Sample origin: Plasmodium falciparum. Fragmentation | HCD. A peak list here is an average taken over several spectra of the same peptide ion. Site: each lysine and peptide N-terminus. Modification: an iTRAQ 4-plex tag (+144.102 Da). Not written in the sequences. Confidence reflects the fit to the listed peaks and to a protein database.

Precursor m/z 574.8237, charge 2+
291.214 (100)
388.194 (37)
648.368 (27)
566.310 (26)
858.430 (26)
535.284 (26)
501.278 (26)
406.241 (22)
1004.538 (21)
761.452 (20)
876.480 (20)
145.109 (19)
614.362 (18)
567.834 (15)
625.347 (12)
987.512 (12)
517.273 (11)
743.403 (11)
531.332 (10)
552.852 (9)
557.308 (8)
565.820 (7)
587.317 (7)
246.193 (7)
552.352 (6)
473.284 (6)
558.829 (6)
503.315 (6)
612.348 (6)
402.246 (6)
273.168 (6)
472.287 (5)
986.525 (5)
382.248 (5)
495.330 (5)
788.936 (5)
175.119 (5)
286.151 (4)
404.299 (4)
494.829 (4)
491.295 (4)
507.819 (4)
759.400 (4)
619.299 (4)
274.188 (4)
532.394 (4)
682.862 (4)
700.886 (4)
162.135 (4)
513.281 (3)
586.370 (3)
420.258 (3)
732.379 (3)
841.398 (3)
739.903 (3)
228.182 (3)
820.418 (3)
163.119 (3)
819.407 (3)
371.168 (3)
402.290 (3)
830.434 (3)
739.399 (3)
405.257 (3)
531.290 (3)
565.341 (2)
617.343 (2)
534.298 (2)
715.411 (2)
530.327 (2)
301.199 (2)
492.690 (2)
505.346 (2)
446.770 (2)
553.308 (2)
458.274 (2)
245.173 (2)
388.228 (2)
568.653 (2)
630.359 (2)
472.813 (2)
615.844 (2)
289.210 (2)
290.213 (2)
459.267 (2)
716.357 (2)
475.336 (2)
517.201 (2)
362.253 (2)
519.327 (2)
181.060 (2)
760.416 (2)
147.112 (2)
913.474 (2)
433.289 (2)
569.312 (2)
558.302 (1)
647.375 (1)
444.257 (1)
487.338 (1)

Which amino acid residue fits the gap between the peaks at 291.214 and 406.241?
The step is 115.027; aspartate (D) has residue mass 115.027 and matches it.

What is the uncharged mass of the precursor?
From (m/z − 1.00728) × 2 we get 1147.633 Da.

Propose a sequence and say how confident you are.
1) QDLLEDK: 99%

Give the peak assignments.
y1+: 291.214
y2+: 406.241
y3+: 535.284
y4+: 648.368
y5+: 761.452
y6+: 876.480
b1+: 273.168
b2+: 388.194
b3+: 501.278
b4+: 614.362
b5+: 743.403
b6+: 858.430
y1-NH3+: 274.188
y2-H2O+: 388.228
y3-H2O+: 517.273
y4-H2O+: 630.359
b2-NH3+: 371.168
b6-NH3+: 841.398
a1+: 245.173
a3+: 473.284
a4+: 586.370
a5+: 715.411
a6+: 830.434
prec-H2O++: 565.820
prec-NH3++: 566.310
intact tag: 145.109

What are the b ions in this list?
b1, b2, b3, b4, b5 and b6.